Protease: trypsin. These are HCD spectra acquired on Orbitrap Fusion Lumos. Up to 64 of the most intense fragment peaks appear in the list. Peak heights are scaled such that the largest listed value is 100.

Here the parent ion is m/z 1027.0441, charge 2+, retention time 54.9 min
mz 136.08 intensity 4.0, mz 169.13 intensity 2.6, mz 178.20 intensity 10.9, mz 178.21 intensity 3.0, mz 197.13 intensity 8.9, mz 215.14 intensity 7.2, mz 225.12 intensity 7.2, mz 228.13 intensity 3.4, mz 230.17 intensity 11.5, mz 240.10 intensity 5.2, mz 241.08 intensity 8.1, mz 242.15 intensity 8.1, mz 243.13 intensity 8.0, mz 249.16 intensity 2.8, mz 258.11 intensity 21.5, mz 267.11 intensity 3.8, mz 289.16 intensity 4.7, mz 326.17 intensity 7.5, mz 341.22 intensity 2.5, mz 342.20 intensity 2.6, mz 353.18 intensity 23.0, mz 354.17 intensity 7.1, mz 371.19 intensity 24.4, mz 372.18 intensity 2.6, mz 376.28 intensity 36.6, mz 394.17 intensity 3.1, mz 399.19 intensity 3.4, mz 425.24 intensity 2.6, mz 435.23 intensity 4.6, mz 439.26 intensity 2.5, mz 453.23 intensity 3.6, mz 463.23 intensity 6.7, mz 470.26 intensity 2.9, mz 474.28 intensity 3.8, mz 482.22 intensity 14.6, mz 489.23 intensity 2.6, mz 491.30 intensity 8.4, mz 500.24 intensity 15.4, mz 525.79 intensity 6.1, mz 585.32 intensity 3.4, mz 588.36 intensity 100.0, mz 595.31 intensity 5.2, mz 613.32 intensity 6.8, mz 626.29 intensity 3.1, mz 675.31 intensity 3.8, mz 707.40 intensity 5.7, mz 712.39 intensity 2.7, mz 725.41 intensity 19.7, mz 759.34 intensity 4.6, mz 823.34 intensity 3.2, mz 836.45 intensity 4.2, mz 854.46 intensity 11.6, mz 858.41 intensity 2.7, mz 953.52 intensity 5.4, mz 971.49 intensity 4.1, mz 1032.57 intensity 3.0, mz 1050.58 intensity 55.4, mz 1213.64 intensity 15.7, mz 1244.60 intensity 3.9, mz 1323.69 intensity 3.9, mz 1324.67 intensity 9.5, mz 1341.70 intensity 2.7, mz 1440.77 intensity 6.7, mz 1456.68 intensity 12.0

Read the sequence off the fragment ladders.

For precursor m/z 1027.0441 and charge 2+: neutral mass 2052.074 Da.

y ladder, starting at 19.018 for water plus a proton, read from the C-terminus:
y1 376.28: +357.26 = K(+229.16)
y2 491.30: +115.02 = D
y3 588.36: +97.06 = P
y4 725.41: +137.05 = H
y5 854.46: +129.05 = E
y6 953.52: +99.06 = V
y7 1050.58: +97.06 = P
y8 1213.64: +163.06 = Y
y9 1341.70: +128.06 = Q
y10 1440.77: +99.07 = V
Last y ion to MH+: 612.31 = unidentified residues

b series, N-terminal residue first, counted from a proton (1.007):
b2 243.13: +242.12 = possibly E + L/I
b3 371.19: +128.06 = Q
b4 500.24: +129.05 = E
b5 613.32: +113.08 = L/I
b6 712.39: +99.07 = V

Together the steps give (242.12 Da)QELVQYPVEHPDK(tmt), with each open stretch written as its mass. L is written for L/I.

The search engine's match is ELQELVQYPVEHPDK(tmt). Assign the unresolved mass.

Gap 242.12 -> EL (242.127)
Calculated mass 2052.073 Da; observed 2052.074 Da.

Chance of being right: 99%
Peak annotations: 136.08 Y immonium, 169.13 PV-CO internal, 197.13 PV internal, 215.14 a2+, 225.12 b2-H2O+, 228.13 VQ internal, 230.17 cleaved tag, 240.10 QE-H2O internal, 242.15 LQ internal, 243.13 b2+, 258.11 QE internal, 267.11 EH internal, 326.17 PVE internal, 341.22 LVQ internal, 342.20 ELV internal, 353.18 b3-H2O+, 354.17 b3-NH3+, 371.19 b3+, 376.28 y1+, 463.23 PVEH internal, 470.26 QELV internal, 474.28 y2-NH3+, 482.22 b4-H2O+, 489.23 YPVE internal, 491.30 y2+, 500.24 b4+, 525.79 y7++, 585.32 a5+, 588.36 y3+, 595.31 b5-H2O+, 613.32 b5+, 675.31 PVEHPD internal, 707.40 y4-H2O+, 712.39 b6+, 725.41 y4+, 836.45 y5-H2O+, 854.46 y5+, 953.52 y6+, 1032.57 y7-H2O+, 1050.58 y7+, 1213.64 y8+, 1323.69 y9-H2O+, 1324.67 y9-NH3+, 1341.70 y9+, 1440.77 y10+